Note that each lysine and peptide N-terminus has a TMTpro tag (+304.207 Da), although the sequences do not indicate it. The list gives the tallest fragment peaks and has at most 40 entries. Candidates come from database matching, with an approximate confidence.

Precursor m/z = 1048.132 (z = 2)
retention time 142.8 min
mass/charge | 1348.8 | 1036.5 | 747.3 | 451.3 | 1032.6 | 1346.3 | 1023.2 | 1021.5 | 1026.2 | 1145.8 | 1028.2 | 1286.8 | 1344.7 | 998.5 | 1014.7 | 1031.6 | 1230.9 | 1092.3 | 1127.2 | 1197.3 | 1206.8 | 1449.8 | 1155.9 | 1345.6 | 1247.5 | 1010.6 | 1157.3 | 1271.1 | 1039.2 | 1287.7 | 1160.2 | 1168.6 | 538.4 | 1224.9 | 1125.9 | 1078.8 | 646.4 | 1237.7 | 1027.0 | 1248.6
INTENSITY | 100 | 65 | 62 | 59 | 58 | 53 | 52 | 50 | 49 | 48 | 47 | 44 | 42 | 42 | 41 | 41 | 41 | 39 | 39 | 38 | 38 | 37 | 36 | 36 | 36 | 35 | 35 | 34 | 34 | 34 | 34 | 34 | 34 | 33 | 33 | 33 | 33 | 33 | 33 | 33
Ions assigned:
| m/z | ion |
|---|---|
| 451.3 | y1 +K |
| 538.4 | y2 +S |
| 1348.8 | y10 |
| 1449.8 | y11 +T |
| 646.4 | b3 +VEI |
| 1286.8 | b9 |
| 1039.2 | precursor-H2O 2+ |
| 1287.7 | b9 isotope |
Interpretation: VEITPESILSALSK
Assignment confidence: 0.90
Chemical formula: C82[13C]14H165N17[15N]4O29
Source protein: Regulation of nuclear pre-mRNA domain-containing protein 2 (RPRD2, Q5VT52)
Observed mass: 2094.249 Da
Stretches of unproven order: V1-I3, P5-L9, S10-L12

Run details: Species: Homo sapiens. Recorded for this sample: strain: HEK293T; material: cultured cells; extract: AHA-labelled newly synthesized proteins, streptavidin enrichment. Digested with trypsin. Spectra were acquired by CID fragmentation; the instrument was Orbitrap Fusion Lumos. Fragment m/z values are accurate only to about 0.5.